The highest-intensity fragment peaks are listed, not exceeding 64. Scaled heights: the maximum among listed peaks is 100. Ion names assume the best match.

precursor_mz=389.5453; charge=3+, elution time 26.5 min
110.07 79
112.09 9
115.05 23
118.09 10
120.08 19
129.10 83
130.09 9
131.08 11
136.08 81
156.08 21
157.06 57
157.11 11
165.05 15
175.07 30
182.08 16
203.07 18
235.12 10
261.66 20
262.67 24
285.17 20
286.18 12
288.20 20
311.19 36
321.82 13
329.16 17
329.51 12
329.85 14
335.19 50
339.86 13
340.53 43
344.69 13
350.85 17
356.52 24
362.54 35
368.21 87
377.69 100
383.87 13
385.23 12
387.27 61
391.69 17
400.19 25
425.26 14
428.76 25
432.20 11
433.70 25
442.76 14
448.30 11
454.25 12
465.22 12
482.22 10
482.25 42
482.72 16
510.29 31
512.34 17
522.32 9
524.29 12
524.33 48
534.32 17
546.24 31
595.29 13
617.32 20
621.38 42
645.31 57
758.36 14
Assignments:
y1 +V	118.09
y3 +IR	387.27
y4 +H	524.33
y4++	262.67
y5 +P	621.38
y5++	311.19
b2 +RQ	285.17
b3 +M[Oxidation]	432.20
b4 +N	546.24
b4-CH4SO	482.25
p-CH4SO+++	368.21
p-NH3+++	383.87
imm. H	110.07
imm. R-NH3	112.09
Putative peptide: RQM[Oxidation]NPHIRV - high
Modifications: oxidation on M3
Formula: C48H83N19O13S
Monoisotopic mass: 1165.6138 Da
Precursor error: +0.2 ppm
Explained intensity: 30%
From protein: Ubiquitin-like modifier-activating enzyme 1 (UBA1, P22314)
Location: 537-545
Protein's organism: Homo sapiens

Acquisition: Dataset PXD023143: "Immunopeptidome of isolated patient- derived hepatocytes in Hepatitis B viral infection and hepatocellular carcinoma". The specimen is from Homo sapiens. The sample: extract: HLA-I bound peptides (immunoprecipitation). Digestion protocol: none (no protease). How were the spectra acquired? On Orbitrap Fusion Lumos, using HCD.